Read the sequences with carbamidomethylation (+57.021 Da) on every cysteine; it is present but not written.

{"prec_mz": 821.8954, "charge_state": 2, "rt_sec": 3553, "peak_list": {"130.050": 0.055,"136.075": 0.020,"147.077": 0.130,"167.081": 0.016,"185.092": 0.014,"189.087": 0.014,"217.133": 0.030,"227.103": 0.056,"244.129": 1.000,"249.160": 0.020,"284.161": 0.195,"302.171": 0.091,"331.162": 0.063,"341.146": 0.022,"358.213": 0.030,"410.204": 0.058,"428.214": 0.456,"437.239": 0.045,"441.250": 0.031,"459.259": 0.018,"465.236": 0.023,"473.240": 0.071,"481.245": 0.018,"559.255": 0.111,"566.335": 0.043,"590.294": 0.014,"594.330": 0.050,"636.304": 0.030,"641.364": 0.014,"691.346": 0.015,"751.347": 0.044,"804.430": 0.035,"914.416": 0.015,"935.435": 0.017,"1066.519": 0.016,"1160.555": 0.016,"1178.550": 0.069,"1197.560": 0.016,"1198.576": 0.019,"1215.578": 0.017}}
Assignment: TSIYPFLDFMPSPQ
How sure: confident, 99%
Modified residues: none | Formula: C78H111N15O22S | Theoretical neutral mass: 1641.7749 Da | Error: +0.8 ppm | Backbone bonds with an ion: 8 of 13 | Species: Homo sapiens | Observed mass: 1641.776 Da | Residues the ladder does not order: T1-S2, P5-F9
Marked peaks:
mz,ion
147.077,y1
244.129,y2
331.162,y3
428.214,y4
559.255,y5
1178.550,y10
189.087,b2
302.171,b3
465.236,b4
1215.578,b10
130.050,y1-NH3
227.103,y2-NH3
410.204,y4-H2O
1160.555,y10-H2O
284.161,b3-H2O
691.346,b6-H2O
804.430,b7-H2O
1066.519,b9-H2O
1197.560,b10-H2O
437.239,a4
167.081,int. PS-H2O
185.092,int. PS
358.213,int. PFL
473.240,int. PFLD
751.347,int. PFLDFM
136.075,imm Y

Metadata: The material is from Homo sapiens. Fragmented using HCD.